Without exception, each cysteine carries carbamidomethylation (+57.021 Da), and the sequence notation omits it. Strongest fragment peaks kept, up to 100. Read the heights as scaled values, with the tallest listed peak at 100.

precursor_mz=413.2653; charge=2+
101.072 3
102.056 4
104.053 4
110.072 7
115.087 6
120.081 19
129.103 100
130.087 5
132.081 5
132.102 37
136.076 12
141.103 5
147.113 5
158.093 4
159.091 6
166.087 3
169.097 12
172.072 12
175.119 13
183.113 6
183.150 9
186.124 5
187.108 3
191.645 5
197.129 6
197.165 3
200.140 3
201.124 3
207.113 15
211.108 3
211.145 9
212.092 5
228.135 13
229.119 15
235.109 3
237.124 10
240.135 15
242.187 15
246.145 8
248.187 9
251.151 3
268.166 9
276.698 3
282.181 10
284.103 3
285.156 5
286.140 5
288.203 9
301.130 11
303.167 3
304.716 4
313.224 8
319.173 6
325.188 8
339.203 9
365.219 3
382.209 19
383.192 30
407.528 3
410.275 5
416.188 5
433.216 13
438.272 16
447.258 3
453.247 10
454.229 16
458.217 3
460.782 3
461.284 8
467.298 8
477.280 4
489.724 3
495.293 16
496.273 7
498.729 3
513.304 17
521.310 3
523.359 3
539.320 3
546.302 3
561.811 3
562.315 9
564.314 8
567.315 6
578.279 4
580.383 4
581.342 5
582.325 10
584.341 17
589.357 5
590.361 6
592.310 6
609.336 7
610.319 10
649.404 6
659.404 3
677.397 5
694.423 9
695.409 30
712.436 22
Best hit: IKAPLGNL
Confidence in the match: 99%
Mods: none | Molecular formula: C38H68N10O10 | Cleavages seen: 7 of 7 | Source protein: ZP domain-containing protein-like isoform X1 (LOC116301747, A0A6P8IIX6) | Precursor neutral mass: 824.516 Da | Peptide ends: one end was not made by the enzyme | Residues the ladder does not order: none
Matched peaks:
- 132.102: y1
- 246.145: y2
- 303.167: y3
- 513.304: y5
- 584.341: y6
- 712.436: y7
- 242.187: b2
- 313.224: b3
- 410.275: b4
- 523.359: b5
- 580.383: b6
- 694.423: b7
- 228.135: y2-H2O
- 229.119: y2-NH3
- 285.156: y3-H2O
- 286.140: y3-NH3
- 496.273: y5-NH3
- 567.315: y6-NH3
- 695.409: y7-NH3
- 197.129: b4-NH3++
- 282.181: b6-NH3++
- 677.397: b7-NH3
- 339.203: b7-NH3++
- 268.166: internal PLG
- 382.209: internal PLGN

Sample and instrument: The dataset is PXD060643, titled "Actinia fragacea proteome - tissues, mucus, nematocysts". The sample derives from Actinia fragacea. Experimental condition: extract: SDT buffer protein extract, trypsin digest. Enzyme: trypsin. Instrument: Q Exactive HF, HCD.